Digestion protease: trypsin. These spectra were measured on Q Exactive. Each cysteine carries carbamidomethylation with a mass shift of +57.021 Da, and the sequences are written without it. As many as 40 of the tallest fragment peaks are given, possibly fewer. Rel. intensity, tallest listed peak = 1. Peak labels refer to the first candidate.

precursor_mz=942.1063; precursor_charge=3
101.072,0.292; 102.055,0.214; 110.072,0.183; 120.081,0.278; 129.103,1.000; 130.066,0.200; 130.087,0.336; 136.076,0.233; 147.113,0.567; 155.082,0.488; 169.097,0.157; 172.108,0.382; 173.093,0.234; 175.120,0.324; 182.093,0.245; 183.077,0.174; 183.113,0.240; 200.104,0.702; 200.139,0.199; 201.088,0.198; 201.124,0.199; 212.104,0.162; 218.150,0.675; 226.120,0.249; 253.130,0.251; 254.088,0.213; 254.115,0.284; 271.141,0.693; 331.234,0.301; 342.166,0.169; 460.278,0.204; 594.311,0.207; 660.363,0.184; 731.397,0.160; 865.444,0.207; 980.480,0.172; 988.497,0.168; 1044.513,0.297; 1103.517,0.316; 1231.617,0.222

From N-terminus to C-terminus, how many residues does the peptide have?
It has 26 residues.

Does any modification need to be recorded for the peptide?
Yes, this peptide has phosphorylation on S5.

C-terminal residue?
K, lysine.

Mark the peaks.
mz,ion
147.113,y1+
218.150,y2+
331.234,y3+
460.278,y4+
660.363,y6+
731.397,y7+
988.497,y9+
1103.517,y10+
1231.617,y11+
865.444,y16++
980.480,y18++
1044.513,y20++
200.104,b2+
271.141,b3+
129.103,y1-H2O+
130.087,y1-NH3+
200.139,y2-H2O+
201.124,y2-NH3+
182.093,b2-H2O+
183.077,b2-NH3+
253.130,b3-H2O+
254.115,b3-NH3+
101.072,a1+
172.108,a2+
155.082,internal AT-H2O
173.093,internal AT
201.088,internal AE
102.055,imm E

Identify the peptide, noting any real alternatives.
QAALS(ph)WGATEGQAELKDEQAAEEIAK
Estimated confidence: near certain
Alternatives: none

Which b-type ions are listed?
b2 and b3.

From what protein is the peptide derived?
Hyaluronan/mRNA-binding protein domain-containing protein (NCU00225, Q7RZY6), residues 126 to 151.

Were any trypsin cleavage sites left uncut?
Yes, 1; the enzyme did not cut after K16.

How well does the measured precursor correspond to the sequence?
Theory gives m/z 942.1061; the error is then +0.2 ppm.